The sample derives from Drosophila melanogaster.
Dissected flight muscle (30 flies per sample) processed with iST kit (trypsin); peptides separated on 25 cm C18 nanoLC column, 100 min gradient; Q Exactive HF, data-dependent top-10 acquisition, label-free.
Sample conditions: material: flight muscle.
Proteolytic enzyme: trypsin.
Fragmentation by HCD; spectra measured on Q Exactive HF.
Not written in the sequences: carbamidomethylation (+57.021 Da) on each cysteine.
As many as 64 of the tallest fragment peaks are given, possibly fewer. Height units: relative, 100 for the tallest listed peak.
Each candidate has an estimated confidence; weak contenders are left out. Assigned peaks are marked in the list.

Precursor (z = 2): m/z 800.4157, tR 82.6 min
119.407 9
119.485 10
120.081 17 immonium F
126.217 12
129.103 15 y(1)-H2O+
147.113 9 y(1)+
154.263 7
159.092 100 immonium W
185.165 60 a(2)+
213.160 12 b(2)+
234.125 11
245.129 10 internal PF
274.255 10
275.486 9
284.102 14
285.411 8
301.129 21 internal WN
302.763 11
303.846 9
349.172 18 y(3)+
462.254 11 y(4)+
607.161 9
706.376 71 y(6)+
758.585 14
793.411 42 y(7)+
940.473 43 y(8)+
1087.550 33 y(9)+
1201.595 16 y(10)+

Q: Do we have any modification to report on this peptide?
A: No, none to report.

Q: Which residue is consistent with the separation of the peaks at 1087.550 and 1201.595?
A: Difference 114.045, in line with asparagine (N) (residue mass 114.043).

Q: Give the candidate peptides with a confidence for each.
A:
#1 VIWNFFSPFISDK, high